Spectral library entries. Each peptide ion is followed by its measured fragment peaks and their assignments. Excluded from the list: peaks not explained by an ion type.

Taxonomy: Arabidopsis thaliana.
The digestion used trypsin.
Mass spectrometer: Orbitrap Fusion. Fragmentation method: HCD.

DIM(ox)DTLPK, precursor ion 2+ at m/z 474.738
84.081 (15) [imm K-NH3]
86.096 (41) [imm L/I]
88.039 (12) [a1+]
129.102 (10) [y1-H2O+]
130.086 (5) [y1-NH3+]
147.113 (9) [y1+]
201.124 (100) [a2+]
226.155 (8) [y2-H2O+]
227.139 (10) [y2-NH3+]
229.118 (8) [b2+]
244.166 (55) [y2+]
346.107 (10) [int M(ox)DT-H2O]
357.249 (5) [y3+]
364.117 (10) [int M(ox)DT]
376.155 (3) [b3+]
417.227 (4) [y7++]
442.741 (3) [prec-CH4SO++]
458.298 (8) [y4+]
477.200 (5) [int IM(ox)DT]
573.325 (12) [y5+]
574.219 (3) [b5-H2O+]
592.230 (2) [b5+]
656.360 (20) [y6-CH4SO+]
720.358 (24) [y6+]
Probability correct: 99%

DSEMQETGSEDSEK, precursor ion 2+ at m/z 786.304
102.054 (20) [imm E]
104.052 (10) [imm M]
129.102 (5) [y1-H2O+]
130.086 (4) [y1-NH3+]
147.112 (9) [y1+]
175.071 (15) [a2+]
185.055 (25) [b2-H2O+]
199.071 (18) [int SE-H2O]
203.066 (21) [b2+]
217.081 (8) [int SE]
258.108 (10) [int QE]
258.143 (4) [y2-H2O+]
260.106 (22) [int MQ]
276.155 (6) [y2+]
314.098 (100) [b3-H2O+]
332.109 (80) [b3+]
359.157 (4) [int QET]
363.188 (23) [y3+]
445.139 (6) [b4-H2O+]
463.150 (14) [b4+]
478.215 (23) [y4+]
546.229 (4) [y10-H2O++]
573.199 (4) [b5-H2O+]
607.257 (10) [y5+]
694.286 (14) [y6+]
720.255 (5) [b6+]
751.311 (49) [y7+]
834.348 (5) [y8-H2O+]
852.358 (60) [y8+]
963.389 (14) [y9-H2O+]
981.401 (46) [y9+]
1091.448 (5) [y10-H2O+]
1092.438 (32) [y10-NH3+]
1109.459 (18) [y10+]
1223.480 (4) [y11-NH3+]
1240.504 (9) [y11+]
Probability correct: 99%

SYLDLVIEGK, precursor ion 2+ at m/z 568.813
84.045 (2) [imm E-H2O]
84.082 (4) [imm K-NH3]
86.097 (14) [imm L/I]
129.103 (3) [y1-H2O+]
136.078 (16) [imm Y]
147.115 (3) [y1+]
185.166 (2) [int LV-CO]
201.126 (17) [int LD-CO]
204.137 (11) [y2+]
213.162 (3) [int LV]
223.111 (100) [a2+]
229.122 (7) [int LD]
243.137 (2) [int IE]
251.106 (29) [b2+]
315.172 (9) [y3-H2O+]
328.192 (7) [int DLV]
333.182 (14) [y3+]
342.207 (8) [int LDL]
364.194 (2) [b3+]
441.278 (9) [int LDLV]
446.268 (18) [y4+]
479.222 (4) [b4+]
545.338 (11) [y5+]
658.424 (13) [y6+]
773.453 (31) [y7+]
886.539 (32) [y8+]
Probability correct: 99%

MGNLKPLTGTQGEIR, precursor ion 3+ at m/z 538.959
101.071 (5) [imm Q]
104.053 (42) [imm M]
131.081 (4) [int TG-CO]
141.066 (7) [int TG-H2O]
158.092 (6) [y1-NH3+]
159.076 (6) [int TG]
161.073 (5) [a2+]
172.072 (19) [int GN]
175.119 (19) [y1+]
183.149 (11) [int PL-CO]
189.069 (23) [b2+]
200.139 (10) [int NL-CO]
211.145 (9) [int PL]
228.136 (5) [int NL]
242.187 (9) [int LK]
271.178 (6) [y2-NH3+]
285.157 (12) [int GNL]
288.203 (42) [y2+]
292.663 (11) [y5-H2O++]
303.113 (37) [b3+]
312.194 (5) [int PLT]
369.212 (5) [int PLTG]
371.696 (10) [y7-H2O++]
388.201 (15) [a4+]
416.198 (12) [b4+]
417.247 (10) [y3+]
474.268 (89) [y4+]
536.292 (9) [y10++]
585.301 (21) [y5-NH3+]
591.343 (6) [y11-H2O++]
600.342 (16) [y11++]
602.327 (61) [y5+]
703.375 (14) [y6+]
733.412 (12) [y14-H2O++]
754.428 (13) [b7+]
760.396 (45) [y7+]
843.431 (14) [y8-H2O+]
855.478 (9) [b8+]
861.444 (28) [y8+]
912.494 (10) [b9+]
974.532 (5) [y9+]
1053.569 (24) [y10-H2O+]
1071.581 (100) [y10+]
Probability correct: 99%

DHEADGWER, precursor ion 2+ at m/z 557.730
110.072 (15) [imm H]
175.121 (19) [y1+]
225.101 (32) [a2+]
235.085 (11) [b2-H2O+]
253.097 (100) [b2+]
364.132 (13) [b3-H2O+]
382.142 (29) [b3+]
500.227 (18) [y8++]
547.272 (42) [y4+]
548.732 (29) [prec-H2O++]
662.296 (20) [y5+]
733.341 (47) [y6+]
844.375 (13) [y7-H2O+]
862.382 (88) [y7+]
Probability correct: 99%